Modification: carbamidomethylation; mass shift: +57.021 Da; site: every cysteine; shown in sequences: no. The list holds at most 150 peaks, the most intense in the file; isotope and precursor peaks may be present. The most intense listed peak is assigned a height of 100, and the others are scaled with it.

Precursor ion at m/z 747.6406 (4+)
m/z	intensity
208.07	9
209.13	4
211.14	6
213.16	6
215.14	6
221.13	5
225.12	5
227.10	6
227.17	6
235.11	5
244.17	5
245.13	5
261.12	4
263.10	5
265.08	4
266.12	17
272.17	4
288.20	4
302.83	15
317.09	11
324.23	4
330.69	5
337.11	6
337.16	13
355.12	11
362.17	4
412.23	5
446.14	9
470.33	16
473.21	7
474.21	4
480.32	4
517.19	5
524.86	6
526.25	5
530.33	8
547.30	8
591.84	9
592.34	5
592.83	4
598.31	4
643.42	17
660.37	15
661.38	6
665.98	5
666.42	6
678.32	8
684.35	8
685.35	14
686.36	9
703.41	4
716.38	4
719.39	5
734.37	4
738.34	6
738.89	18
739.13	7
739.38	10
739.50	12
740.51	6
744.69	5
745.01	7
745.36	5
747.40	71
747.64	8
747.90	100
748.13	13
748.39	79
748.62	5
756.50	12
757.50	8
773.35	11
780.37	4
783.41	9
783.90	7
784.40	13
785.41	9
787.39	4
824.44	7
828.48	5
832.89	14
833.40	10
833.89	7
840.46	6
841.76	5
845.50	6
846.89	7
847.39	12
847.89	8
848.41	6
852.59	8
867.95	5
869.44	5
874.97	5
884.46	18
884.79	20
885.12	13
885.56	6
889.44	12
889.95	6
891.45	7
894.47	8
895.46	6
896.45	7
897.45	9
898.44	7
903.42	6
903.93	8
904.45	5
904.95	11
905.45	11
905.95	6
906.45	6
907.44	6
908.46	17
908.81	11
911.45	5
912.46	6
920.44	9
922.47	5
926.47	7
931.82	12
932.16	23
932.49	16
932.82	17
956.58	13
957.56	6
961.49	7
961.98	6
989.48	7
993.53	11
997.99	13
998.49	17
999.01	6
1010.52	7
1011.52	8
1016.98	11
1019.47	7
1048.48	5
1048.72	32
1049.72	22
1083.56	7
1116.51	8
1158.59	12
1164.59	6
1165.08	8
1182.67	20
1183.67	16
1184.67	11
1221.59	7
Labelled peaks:
- 530.33: y4
- 643.42: y5
- 756.50: y6
- 885.56: y7
- 956.58: y8
- 1182.67: y10
- 591.84: y10^2+
- 869.44: y15^2+
- 904.95: y16^2+
- 997.99: y17^2+
- 1164.59: y20^2+
- 884.46: y23^3+
- 931.82: y25^3+
- 266.12: b3
- 337.16: b4
- 547.30: b6
- 660.37: b7
- 330.69: b7^2+
- 412.23: b8^2+
- 894.47: b9
- 993.53: b10
- 773.35: b15^2+
- 846.89: b16^2+
- 903.42: b17^2+
- 1116.51: b21^2+
- 896.45: y16-17^2+
- 989.48: y17-17^2+
- 324.23: internal PIL
- 592.34: y10^2+ isotope
- 847.39: b16^2+ isotope
- 847.89: b16^2+ 2nd isotope
- 884.79: y23^3+ isotope
- 885.12: y23^3+ 2nd isotope
- 998.49: y17^2+ isotope
- 1183.67: y10 isotope
- 1184.67: y10 2nd isotope
Plausible peptides: {"GHAAPILYAVWAEAGFLPEAELLNLRK with a calcium ion in place of two protons (+37.947 Da); the site is not settled": 0.90}
Species: Mus musculus; Observed mass: 2986.533 Da

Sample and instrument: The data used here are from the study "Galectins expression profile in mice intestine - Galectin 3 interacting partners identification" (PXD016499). Sample from Mus musculus. Recorded for this sample: strain: C57BL/6; material: jejunum enterocytes. Peptides were produced with trypsin as the protease. MS2 fragmentation method: HCD.